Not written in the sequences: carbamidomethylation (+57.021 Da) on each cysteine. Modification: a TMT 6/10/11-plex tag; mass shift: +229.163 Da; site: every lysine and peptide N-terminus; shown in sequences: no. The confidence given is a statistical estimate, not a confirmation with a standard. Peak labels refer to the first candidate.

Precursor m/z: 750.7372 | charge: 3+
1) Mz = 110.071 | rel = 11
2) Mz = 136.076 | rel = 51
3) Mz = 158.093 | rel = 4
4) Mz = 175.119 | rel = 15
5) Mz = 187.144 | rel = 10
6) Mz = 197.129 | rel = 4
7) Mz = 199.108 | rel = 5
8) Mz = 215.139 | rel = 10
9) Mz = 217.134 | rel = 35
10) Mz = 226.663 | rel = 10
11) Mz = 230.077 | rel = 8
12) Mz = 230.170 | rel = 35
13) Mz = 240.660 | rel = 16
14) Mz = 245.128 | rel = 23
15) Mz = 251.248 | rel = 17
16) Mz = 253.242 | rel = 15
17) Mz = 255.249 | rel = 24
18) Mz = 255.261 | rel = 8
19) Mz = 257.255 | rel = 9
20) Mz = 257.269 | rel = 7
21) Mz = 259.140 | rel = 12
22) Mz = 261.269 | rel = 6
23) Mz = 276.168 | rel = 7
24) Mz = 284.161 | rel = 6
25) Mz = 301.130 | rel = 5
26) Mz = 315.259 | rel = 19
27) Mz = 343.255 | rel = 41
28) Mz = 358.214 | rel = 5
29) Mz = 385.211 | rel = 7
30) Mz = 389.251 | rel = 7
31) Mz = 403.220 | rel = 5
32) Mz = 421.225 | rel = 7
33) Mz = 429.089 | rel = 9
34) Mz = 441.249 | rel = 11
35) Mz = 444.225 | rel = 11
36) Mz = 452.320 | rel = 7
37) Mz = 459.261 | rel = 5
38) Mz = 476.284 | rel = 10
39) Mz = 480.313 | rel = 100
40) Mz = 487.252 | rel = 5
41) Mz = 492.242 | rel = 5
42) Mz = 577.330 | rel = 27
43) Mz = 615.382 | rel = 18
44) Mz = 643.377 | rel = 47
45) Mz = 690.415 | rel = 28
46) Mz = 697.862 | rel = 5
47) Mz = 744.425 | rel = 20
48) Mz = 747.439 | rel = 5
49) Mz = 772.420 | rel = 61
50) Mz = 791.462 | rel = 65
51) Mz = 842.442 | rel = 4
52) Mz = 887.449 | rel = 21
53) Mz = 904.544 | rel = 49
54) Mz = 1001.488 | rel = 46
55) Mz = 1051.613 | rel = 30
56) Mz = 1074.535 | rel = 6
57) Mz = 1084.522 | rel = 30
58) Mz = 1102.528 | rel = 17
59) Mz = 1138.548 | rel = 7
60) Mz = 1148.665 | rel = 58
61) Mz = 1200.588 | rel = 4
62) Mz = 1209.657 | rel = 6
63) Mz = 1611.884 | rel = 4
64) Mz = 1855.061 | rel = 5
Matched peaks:
175.119,y(1) +R
276.168,y(2) +T
389.251,y(3) +I
476.284,y(4) +S
577.330,y(5) +T
690.415,y(6) +I
791.462,y(7) +T
904.544,y(8) +L
1051.613,y(9) +F
1148.665,y(10) +P
343.255,b(1) +I
480.313,b(2) +H
240.660,b(2)++
643.377,b(3) +Y
772.420,b(4) +E
887.449,b(5) +N(+0.98)
444.225,b(5)++
1001.488,b(6) +N
1102.528,b(7) +T
158.093,y(1)-NH3
259.140,y(2)-NH3
459.261,y(4)-NH3
492.242,b(6)-H2O++
1084.522,b(7)-H2O
315.259,a(1)
452.320,a(2)
615.382,a(3)
744.425,a(4)
1074.535,a(7)
187.144,LT-CO internal
197.129,LT-H2O internal
199.108,TP internal
215.139,LT internal
217.134,PF-CO internal
230.077,N(+0.98)N internal
245.128,PF internal
301.130,HY internal
358.214,PFL internal
403.220,TITS internal
110.071,imm H
136.076,imm Y
230.170,cleaved tag
Match: IHYEN(+0.98)NTPFLTITSITR, 98%
Modifications: deamidation on N5
Intensity explained: 84%
Bond coverage: 16 of 16
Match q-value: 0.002
Residues whose order the peaks leave open: none

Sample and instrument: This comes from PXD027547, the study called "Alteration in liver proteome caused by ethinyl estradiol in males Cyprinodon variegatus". Sample species: Cyprinodon variegatus. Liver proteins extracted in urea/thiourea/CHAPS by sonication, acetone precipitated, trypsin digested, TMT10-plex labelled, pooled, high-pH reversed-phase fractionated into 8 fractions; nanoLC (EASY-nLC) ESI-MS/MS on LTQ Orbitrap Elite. Sample conditions: run type: fraction series; material: liver; sex: male; TMT mix: 5 ethinyl estradiol 100 ng/L pools and 5 solvent control (DMSO) pools; time: 7 days exposure. The digesting enzyme was trypsin. The peptides were measured on LTQ Orbitrap Elite.